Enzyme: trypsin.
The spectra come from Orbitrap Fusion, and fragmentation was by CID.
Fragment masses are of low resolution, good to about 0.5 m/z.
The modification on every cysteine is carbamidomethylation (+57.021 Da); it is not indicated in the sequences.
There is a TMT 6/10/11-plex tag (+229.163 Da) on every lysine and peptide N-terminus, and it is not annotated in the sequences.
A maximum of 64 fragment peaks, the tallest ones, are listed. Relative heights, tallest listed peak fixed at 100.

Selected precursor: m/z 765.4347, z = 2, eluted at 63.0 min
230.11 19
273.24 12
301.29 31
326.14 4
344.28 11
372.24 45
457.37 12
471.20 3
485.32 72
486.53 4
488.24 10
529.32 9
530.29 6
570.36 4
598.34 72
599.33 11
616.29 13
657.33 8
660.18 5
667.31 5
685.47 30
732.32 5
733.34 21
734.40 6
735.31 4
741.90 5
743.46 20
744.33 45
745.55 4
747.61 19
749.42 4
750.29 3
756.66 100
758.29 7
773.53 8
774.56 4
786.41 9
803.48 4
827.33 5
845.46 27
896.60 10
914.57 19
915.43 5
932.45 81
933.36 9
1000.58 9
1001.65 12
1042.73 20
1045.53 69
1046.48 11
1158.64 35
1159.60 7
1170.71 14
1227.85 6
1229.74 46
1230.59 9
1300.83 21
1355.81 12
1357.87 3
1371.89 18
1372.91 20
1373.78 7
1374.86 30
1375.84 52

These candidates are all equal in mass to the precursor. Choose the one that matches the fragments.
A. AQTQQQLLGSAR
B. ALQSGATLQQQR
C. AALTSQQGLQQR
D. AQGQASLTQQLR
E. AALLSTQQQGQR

Answer: E

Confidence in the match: 0.99
Peak annotations: 273.24 -> a1 | 301.29 -> b1 | 344.28 -> a2 | 372.24 -> b2 | 457.37 -> a3 | 471.20 -> y4-NH3 | 485.32 -> b3 | 488.24 -> y4 | 570.36 -> a4 | 598.34 -> b4 or y5-H2O | 616.29 -> y5 | 657.33 -> a5 | 667.31 -> b5-H2O | 685.47 -> b5 | 744.33 -> y6 | 756.66 -> p-H2O++ | 786.41 -> b6 | 827.33 -> y7-H2O | 845.46 -> y7 | 896.60 -> b7-H2O | 914.57 -> b7 | 932.45 -> y8 | 933.36 -> y8 M+1 | 1042.73 -> b8 | 1045.53 -> y9 | 1046.48 -> y9 M+1 | 1158.64 -> y10 | 1159.60 -> y10 M+1 | 1170.71 -> b9 | 1227.85 -> b10 | 1229.74 -> y11 | 1230.59 -> y11 M+1 | 1355.81 -> b11